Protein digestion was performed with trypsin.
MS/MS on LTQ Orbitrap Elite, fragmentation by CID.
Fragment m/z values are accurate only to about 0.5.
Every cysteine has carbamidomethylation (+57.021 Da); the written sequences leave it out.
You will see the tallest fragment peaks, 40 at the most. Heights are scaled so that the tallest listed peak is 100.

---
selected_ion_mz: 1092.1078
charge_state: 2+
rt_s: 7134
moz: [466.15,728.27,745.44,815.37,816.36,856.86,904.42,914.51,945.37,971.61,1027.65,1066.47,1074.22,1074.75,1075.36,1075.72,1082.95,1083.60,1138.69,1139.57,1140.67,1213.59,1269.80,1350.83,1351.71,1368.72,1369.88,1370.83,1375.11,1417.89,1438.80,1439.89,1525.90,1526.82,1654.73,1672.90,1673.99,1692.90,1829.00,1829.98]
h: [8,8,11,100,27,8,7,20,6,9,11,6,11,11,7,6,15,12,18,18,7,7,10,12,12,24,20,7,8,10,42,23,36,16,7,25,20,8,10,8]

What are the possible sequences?
QLLGVFSPQWLVPLAEVMR
Probability: 0.99
Could also be: none

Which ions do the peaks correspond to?
815.37 y7, 1438.80 y12, 1525.90 y13, 816.36 y7 13C, 1672.90 y14, 1368.72 b12, 1439.89 y12 13C, 1673.99 y14 13C, 914.51 y8, 1369.88 b12 13C, 1139.57 b10-NH3, 1138.69 b10-H2O, 1526.82 y13 13C, 1082.95 precursor-H2O^2, 1351.71 b12-NH3, 1350.83 b12-H2O, 745.44 b7, 1027.65 y9, 1829.00 y16, 1269.80 b11, 971.61 y17^2, 1829.98 y16 13C, 728.27 b7-NH3, 1213.59 y10, 1140.67 b10-NH3 13C

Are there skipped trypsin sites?
None present.

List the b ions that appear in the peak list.
b7, b11 and b12.

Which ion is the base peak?
For m/z 815.37, the assignment is y7: the last 7 residues (PLAEVMR), charge 1+.